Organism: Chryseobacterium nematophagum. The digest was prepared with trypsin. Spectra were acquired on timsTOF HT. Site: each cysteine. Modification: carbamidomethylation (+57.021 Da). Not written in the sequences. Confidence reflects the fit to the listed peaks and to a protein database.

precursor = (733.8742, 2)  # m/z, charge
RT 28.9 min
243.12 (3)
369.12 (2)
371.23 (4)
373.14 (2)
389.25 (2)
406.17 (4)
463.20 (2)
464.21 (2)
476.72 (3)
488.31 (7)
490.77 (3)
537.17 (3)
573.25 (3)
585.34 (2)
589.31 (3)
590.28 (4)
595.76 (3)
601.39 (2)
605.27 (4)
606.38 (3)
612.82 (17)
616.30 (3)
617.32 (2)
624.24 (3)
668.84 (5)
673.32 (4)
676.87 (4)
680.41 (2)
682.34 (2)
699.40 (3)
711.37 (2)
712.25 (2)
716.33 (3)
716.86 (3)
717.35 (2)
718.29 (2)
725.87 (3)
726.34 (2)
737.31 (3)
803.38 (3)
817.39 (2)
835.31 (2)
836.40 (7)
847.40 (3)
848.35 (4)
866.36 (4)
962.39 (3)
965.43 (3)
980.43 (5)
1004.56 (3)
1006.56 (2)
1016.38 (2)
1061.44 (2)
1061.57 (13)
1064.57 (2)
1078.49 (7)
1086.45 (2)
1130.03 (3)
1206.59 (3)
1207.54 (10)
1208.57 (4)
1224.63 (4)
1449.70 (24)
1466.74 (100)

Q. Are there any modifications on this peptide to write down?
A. No modification to report.

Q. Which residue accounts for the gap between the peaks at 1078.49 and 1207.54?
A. Between the peaks lies a gap of 129.05, matching glutamate (E), for which the residue mass is 129.04.

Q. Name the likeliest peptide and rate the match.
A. NQYGCKDIVEIK (prob. 99%)

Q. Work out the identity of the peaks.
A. 389.25 is y3, 488.31 is y4, 601.39 is y5, 1004.56 is y8, 1061.57 is y9, 1224.63 is y10, 612.82 is y10²⁺, 406.17 is b3, 463.20 is b4, 866.36 is b7, 1078.49 is b9, 1207.54 is b10, 371.23 is y3-H2O, 699.40 is y6-NH3, 848.35 is b7-H2O, 962.39 is b8-NH3, 595.76 is b10-NH3²⁺, 1466.74 is prec

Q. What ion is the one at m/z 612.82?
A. You are looking at y10²⁺ at m/z 612.82, which corresponds to the last 10 residues (YGCKDIVEIK), charge 2+.

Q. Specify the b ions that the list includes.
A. b3, b4, b7, b9 and b10.

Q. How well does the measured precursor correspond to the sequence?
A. Calculated m/z 733.8690 implies an error of +7.0 ppm.

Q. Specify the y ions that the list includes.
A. y3, y4, y5, y8, y9 and y10.